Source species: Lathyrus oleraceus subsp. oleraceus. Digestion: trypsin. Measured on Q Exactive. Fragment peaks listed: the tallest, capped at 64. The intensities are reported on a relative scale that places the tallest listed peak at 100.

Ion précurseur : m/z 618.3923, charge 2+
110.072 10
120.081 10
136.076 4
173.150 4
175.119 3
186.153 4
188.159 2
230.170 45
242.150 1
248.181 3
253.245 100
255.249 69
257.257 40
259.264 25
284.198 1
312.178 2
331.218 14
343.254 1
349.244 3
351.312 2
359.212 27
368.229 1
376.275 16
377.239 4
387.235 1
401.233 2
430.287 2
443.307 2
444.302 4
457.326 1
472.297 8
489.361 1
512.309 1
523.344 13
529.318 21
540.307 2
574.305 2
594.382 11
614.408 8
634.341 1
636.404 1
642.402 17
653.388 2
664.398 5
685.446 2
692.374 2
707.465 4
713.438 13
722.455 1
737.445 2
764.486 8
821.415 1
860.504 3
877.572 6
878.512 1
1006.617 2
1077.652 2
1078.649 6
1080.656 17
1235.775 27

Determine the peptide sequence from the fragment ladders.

The precursor at m/z 618.3923, charge 2+, has a neutral mass of 1234.770 Da.

From the C-terminus, the y series, with water plus one proton (19.018) as its origin:
y1 376.275: +357.257 = K(+229.16)
y2 523.344: +147.069 = F
y3 594.382: +71.038 = A
y4 707.465: +113.083 = L/I
y5 764.486: +57.021 = G
y6 877.572: +113.086 = L/I
The last y ion falls 358.21 short of MH+, which corresponds to E with the terminal +229.16

Reading from the N-terminal end, the b series starts at a proton (1.007):
b1 359.212: +358.205 = E with the terminal +229.16
b2 472.297: +113.085 = L/I
b3 529.318: +57.021 = G
b4 642.402: +113.084 = L/I
b5 713.438: +71.036 = A
b6 860.504: +147.066 = F
From the last b ion to the whole peptide (MH+, less water): 357.26 = K(+229.16)

matched_peptide = [TMT6plex]-ELGLAFK[TMT6plex]; calculated_mass = 1234.769 Da. Telling L from I takes more than these masses.

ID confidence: 0.99
Fragment matches: y1 +K[TMT6plex] = 376.28, y2 +F = 523.34, y3 +A = 594.38, y4 +L = 707.47, y5 +G = 764.49, y6 +L = 877.57, b1 +[TMT6plex]-E = 359.21, b2 +L = 472.30, b3 +G = 529.32, b4 +L = 642.40, b5 +A = 713.44, b6 +F = 860.50, a1 = 331.22, a2 = 444.30, a4 = 614.41, a5 = 685.45, parent = 1235.78, GLA internal = 242.15, LGL internal = 284.20, immonium F = 120.08, cleaved tag = 230.17